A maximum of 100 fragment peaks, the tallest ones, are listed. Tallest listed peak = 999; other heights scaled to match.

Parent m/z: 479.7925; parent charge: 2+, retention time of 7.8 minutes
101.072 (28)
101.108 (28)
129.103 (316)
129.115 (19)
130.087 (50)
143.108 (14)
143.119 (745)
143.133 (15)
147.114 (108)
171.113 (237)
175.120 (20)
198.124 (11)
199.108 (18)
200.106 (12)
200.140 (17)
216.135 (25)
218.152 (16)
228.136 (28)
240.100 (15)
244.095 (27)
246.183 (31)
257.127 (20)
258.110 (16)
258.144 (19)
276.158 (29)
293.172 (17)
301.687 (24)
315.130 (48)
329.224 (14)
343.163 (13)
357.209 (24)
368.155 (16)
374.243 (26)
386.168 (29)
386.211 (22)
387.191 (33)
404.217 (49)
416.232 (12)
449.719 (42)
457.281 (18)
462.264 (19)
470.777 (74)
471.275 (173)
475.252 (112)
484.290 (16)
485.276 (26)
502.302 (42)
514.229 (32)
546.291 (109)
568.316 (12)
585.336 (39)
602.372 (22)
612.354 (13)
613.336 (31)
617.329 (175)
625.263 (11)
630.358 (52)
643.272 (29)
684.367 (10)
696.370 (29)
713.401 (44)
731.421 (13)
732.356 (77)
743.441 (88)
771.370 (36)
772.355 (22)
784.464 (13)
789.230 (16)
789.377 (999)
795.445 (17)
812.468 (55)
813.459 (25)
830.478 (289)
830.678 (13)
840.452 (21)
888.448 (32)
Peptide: KSLQQQVK
Confidence: 0.99
Lower-ranked matches: none
Molecular formula: C41H75N13O13
Explained intensity: 34%
Bonds covered: 7 of 7
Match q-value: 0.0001
What each peak is: 129.103 [y1-H2O], 830.478 [y7], 471.275 [precursor-NH3^2], 147.114 [y1], 743.441 [y6], 470.777 [precursor-H2O^2], 812.468 [b7], 630.358 [y5], 130.087 [y1-NH3], 713.401 [b6], 502.302 [y4], 585.336 [b5], 613.336 [y5-NH3], 246.183 [y2], 696.370 [b6-NH3], 101.108 [a1], 101.072 [immonium Q], 374.243 [y3], 485.276 [y4-NH3], 216.135 [b2], 813.459 [y7-NH3], 357.209 [y3-NH3], 457.281 [b4], 199.108 [b2-NH3], 293.172 [b5^2], 795.445 [b7-NH3], 484.290 [y4-H2O], 329.224 [b3], 568.316 [b5-NH3], 198.124 [b2-H2O]

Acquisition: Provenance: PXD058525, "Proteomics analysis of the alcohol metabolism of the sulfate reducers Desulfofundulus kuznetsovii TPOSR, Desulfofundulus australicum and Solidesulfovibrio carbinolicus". The sample was digested using trypsin. Instrument: Orbitrap Exploris 480 (fragmentation by HCD).